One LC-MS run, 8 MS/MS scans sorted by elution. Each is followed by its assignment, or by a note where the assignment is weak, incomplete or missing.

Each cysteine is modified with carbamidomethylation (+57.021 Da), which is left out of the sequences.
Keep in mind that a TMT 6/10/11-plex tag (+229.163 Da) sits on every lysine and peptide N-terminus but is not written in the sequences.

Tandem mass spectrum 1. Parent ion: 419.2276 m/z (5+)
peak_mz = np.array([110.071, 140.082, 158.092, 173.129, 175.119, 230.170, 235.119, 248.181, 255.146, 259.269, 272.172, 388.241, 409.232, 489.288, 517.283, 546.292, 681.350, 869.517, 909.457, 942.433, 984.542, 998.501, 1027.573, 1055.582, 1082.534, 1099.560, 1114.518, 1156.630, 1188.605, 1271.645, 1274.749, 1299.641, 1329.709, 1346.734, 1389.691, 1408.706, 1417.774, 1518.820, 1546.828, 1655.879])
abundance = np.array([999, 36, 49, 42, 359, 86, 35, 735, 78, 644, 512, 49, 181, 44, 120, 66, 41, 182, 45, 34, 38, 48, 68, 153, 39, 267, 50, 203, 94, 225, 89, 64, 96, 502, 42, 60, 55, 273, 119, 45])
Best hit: none found

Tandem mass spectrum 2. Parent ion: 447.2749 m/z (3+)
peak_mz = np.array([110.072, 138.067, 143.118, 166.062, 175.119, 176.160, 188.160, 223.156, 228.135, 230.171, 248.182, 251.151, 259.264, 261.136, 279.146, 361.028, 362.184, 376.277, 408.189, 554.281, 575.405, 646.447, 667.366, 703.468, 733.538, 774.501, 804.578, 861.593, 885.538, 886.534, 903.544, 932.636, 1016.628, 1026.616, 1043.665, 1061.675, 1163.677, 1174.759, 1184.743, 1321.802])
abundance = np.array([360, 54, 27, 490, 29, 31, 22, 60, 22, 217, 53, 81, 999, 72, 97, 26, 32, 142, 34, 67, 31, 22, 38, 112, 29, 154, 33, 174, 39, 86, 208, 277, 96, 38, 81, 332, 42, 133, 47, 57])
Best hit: unknown

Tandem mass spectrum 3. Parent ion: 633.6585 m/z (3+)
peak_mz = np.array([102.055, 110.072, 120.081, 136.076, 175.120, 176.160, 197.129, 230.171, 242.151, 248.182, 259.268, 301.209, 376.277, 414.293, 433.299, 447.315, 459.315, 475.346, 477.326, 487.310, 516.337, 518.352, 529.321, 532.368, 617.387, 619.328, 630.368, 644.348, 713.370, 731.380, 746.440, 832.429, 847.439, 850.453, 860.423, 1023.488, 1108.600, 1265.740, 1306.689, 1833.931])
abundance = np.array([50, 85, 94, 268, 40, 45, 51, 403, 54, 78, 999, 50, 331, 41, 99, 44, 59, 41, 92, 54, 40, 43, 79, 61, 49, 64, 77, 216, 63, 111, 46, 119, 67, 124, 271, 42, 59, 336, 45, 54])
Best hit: none found

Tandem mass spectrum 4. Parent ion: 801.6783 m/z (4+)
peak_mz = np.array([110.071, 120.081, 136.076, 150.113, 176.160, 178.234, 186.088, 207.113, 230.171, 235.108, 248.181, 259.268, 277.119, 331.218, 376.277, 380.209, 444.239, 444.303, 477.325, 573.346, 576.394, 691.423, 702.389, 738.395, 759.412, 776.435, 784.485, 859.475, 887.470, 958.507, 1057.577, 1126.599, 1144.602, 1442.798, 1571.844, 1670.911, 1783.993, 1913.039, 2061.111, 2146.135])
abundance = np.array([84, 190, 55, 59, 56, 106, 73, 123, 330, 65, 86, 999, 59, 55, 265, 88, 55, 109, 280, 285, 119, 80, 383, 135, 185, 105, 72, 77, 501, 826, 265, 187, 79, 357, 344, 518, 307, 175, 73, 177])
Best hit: not identified

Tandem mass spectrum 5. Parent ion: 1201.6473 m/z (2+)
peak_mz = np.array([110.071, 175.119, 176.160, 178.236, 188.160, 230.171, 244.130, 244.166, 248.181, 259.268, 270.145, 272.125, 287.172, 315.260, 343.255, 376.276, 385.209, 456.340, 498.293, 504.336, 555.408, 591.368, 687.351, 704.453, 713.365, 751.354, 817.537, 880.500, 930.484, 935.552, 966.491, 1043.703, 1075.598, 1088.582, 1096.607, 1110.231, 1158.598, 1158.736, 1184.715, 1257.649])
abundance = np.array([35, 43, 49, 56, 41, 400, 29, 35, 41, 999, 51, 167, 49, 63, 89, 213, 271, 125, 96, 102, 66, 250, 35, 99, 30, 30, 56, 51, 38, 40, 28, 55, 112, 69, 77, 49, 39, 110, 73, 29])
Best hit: not identified

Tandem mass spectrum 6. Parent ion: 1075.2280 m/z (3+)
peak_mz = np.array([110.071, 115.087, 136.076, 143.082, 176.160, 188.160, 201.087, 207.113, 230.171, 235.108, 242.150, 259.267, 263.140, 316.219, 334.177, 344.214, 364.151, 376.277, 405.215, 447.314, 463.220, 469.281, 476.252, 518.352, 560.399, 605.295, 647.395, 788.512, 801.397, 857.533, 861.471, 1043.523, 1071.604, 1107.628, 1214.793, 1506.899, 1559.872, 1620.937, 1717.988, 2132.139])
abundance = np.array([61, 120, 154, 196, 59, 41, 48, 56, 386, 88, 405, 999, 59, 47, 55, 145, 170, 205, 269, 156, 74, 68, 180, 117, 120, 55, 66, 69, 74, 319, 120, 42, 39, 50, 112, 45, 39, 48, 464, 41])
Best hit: no confident match
Some peaks fit a peptide that may have been co-isolated: NPSSGEIEGFDIDIAK/2 at m/z 1075.57, with y1 = 376.277, y2 = 447.314, y3 = 560.399, y5 = 788.512, b6 = 801.397, b8 = 1043.523, y8 = 1107.628

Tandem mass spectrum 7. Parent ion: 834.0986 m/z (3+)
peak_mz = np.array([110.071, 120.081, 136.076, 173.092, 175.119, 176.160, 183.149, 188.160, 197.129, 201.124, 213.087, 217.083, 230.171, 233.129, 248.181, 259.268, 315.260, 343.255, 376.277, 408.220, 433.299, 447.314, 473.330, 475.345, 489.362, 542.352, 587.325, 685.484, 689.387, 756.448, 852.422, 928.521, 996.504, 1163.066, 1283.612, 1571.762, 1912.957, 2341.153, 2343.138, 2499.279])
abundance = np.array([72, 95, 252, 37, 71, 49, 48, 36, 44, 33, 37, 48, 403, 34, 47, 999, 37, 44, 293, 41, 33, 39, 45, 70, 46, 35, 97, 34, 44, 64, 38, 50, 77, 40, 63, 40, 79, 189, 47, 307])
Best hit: none found

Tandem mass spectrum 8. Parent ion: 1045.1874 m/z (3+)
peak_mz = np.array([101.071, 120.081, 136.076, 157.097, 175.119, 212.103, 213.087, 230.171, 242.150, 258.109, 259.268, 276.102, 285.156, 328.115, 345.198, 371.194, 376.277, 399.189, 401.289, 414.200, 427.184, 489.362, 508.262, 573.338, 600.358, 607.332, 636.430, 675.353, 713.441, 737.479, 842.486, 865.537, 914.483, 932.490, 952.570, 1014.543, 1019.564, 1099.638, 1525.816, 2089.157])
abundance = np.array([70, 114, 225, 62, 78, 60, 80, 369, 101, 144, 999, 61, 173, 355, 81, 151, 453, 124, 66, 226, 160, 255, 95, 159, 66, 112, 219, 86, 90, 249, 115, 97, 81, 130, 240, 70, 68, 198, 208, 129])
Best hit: unidentified

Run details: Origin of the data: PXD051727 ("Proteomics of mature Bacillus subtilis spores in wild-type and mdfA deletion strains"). The sample analysed here came from Bacillus subtilis PY79. Peptides were generated by digestion with trypsin. The peptides were measured on Orbitrap Fusion.